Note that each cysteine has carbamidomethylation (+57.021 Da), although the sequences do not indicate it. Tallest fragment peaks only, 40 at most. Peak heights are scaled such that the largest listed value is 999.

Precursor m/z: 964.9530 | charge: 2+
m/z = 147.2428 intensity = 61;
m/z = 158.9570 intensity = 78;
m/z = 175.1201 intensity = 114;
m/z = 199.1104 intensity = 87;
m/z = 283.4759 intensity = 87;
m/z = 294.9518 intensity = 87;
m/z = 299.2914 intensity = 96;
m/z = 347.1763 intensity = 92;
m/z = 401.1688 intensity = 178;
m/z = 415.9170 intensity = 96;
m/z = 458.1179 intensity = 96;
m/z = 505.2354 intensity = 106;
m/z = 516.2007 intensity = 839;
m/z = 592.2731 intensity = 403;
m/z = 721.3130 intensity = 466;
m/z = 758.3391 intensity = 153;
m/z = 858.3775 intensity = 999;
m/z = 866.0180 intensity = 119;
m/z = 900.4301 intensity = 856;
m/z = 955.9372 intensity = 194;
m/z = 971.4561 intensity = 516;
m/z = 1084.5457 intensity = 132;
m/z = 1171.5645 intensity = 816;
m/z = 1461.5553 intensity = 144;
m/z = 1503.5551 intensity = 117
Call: [Acetyl]-SPTSDDISLLHESQSDR
Reliability: secure, 99%
PTMs: acetylation on the N-terminus; Elemental formula: C78H125N23O34; Precursor error: +8.0 ppm; Explained intensity: 82%; Backbone bonds with an ion: 9 of 16; Protein: RING finger protein 11 (RNF11, Q9Y3C5)
Matched peaks:
y(1) 175.12
a(2) 199.11
internal-PTSD 401.17
y(4) 505.24
internal-PTSDD 516.20
y(5) 592.27
y(6) 721.31
y(7) 858.38
y(16)^2 900.43
p-H2O^2 955.94
y(8) 971.46
y(9) 1084.55
y(10) 1171.56

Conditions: The biological source of the sample is Homo sapiens. Digestion was done with trypsin. Fragmentation mode: HCD.